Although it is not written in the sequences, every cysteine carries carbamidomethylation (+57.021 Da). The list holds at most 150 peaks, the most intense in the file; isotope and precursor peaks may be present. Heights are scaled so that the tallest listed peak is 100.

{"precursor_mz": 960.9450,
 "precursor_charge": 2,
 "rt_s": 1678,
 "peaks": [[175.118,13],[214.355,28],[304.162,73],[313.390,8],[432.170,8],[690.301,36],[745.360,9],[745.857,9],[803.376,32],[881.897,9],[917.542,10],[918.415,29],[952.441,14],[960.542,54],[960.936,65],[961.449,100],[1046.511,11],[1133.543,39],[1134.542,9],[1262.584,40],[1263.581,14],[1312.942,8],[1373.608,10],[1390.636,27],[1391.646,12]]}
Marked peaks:
175.118: y1+
304.162: y2+
432.170: b5+
690.301: y6+
745.360: y13++
745.857: y13++ 13C
803.376: y7+
881.897: y16++
918.415: y8+
952.441: precursor-NH3++
960.936: precursor++
1046.511: y9+
1133.543: y10+
1134.542: y10+ 13C
1262.584: y11+
1263.581: y11+ 13C
1373.608: y12-NH3+
1390.636: y12+
1391.646: y12+ 13C
Sequence: GTTGDVQESKDIAAEDER [very strong, 99%]
Monoisotopic mass: 1919.8708 Da | Matched intensity: 69% | Bond coverage: 11 of 17 | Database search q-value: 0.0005 | Source protein: BMERB domain-containing protein (DPMN_097013, A0A9D4LCG9) | Position in protein: 56-73 | Neutral mass: 1919.875 Da

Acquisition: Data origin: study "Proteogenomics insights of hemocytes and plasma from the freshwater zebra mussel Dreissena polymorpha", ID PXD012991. The analysed material came from Dreissena polymorpha. The sample was digested using trypsin. These spectra were measured on Q Exactive.